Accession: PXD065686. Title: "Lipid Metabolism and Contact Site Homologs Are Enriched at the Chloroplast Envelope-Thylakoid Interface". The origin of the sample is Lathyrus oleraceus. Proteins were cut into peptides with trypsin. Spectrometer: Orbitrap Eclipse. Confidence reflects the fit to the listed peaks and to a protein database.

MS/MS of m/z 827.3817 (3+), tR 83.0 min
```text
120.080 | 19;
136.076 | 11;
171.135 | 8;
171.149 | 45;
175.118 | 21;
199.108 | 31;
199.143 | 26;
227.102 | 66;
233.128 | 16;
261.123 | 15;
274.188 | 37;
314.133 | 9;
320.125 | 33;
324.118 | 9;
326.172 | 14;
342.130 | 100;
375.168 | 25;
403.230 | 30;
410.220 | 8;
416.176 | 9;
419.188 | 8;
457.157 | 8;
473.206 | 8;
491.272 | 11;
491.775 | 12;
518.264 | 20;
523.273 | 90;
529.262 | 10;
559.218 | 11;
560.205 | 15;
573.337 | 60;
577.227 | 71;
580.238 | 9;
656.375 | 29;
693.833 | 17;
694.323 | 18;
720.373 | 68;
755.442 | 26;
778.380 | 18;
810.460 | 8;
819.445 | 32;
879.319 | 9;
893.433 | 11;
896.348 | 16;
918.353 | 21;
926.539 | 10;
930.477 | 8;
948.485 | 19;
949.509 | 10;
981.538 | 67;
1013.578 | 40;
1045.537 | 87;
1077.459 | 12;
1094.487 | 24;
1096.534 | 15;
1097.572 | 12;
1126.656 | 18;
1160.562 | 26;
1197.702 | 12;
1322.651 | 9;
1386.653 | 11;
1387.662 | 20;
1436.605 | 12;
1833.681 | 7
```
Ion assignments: 175.118 = y(1)+, 274.188 = y(2)+, 573.337 = y(5)+, 720.373 = y(6)+, 819.445 = y(7)+, 410.220 = y(7)++, 948.485 = y(8)+, 1045.537 = y(9)+, 523.273 = y(9)++, 1160.562 = y(10)+, 1386.653 = y(12)+, 693.833 = y(12)++, 199.143 = b(2)+, 403.230 = b(4)+, 518.264 = b(5)+, 778.380 = b(7)+, 1094.487 = b(10)+, 656.375 = y(6)-CH4SO+, 755.442 = y(7)-CH4SO+, 930.477 = y(8)-H2O+, 981.538 = y(9)-CH4SO+, 491.272 = y(9)-CH4SO++, 1077.459 = b(10)-NH3+, 171.149 = a(2)+, 199.108 = int PE-CO, 227.102 = int PE, 233.128 = int PY-CO, 261.123 = int PY, 320.125 = int FGD, 324.118 = int DPE-H2O, 326.172 = int PEV, 342.130 = int DPE, 375.168 = int PYN, 457.157 = int DPED, 473.206 = int PEVM[Oxidation], 577.227 = int PYNSD, 120.080 = Imm-F, 136.076 = Imm-Y, 491.775 = y(9)-CH4SO++ isotope
Best match: VVFGDPYNSDPEDPEVM[Oxidation]GIEVR
Assignment confidence: 0.99
Modified residues: oxidation on M17
Intensity explained: 79%
Cleavages seen: 13 of 21
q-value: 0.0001
Protein: Mg-protoporphyrin IX chelatase (ChlI, G9FRT5)
Protein's organism: Pisum sativum
Observed mass: 2479.123 Da
Residues the ladder does not order: F3-G4, P6-Y7, N8-D10, P11-E12, G18-E20